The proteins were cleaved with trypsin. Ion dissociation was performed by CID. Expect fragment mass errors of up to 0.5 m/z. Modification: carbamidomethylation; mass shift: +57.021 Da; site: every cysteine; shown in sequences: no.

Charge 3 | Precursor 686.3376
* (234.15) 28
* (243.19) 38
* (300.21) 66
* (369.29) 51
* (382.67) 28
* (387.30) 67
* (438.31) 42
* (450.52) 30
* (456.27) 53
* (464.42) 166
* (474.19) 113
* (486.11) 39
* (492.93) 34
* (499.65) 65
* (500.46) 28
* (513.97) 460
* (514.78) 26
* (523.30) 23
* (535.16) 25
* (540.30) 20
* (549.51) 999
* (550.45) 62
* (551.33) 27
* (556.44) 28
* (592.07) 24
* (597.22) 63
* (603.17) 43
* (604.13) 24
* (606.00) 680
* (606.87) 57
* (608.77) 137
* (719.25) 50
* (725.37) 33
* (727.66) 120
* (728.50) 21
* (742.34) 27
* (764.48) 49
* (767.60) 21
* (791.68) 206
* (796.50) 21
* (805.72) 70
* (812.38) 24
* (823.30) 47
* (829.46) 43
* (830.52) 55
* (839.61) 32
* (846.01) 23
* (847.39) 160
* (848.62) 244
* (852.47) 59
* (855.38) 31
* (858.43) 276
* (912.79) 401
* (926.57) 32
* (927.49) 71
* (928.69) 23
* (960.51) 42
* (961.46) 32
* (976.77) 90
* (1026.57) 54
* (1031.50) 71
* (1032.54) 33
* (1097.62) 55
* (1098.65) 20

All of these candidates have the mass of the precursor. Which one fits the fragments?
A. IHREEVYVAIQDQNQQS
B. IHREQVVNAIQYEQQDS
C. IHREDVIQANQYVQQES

Candidate A: IHREEVYVAIQDQNQQS. Matched b and y fragment ions: 20 for A, 4 for B and 1 for C.

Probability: 0.99
What each peak is: 234.15 (y2), 464.42 (b7^2+), 513.97 (b8^2+), 549.51 (b9^2+), 606.00 (b10^2+), 608.77 (b15^3+), 719.25 (y6), 727.66 (b12^2+), 764.48 (b6), 791.68 (b13^2+), 847.39 (y7), 848.62 (b14^2+), 912.79 (b15^2+), 927.49 (b7), 960.51 (y8), 961.46 (y8 isotope), 976.77 (b16^2+), 1026.57 (b8), 1031.50 (y9), 1032.54 (y9 isotope), 1097.62 (b9), 1098.65 (b9 isotope)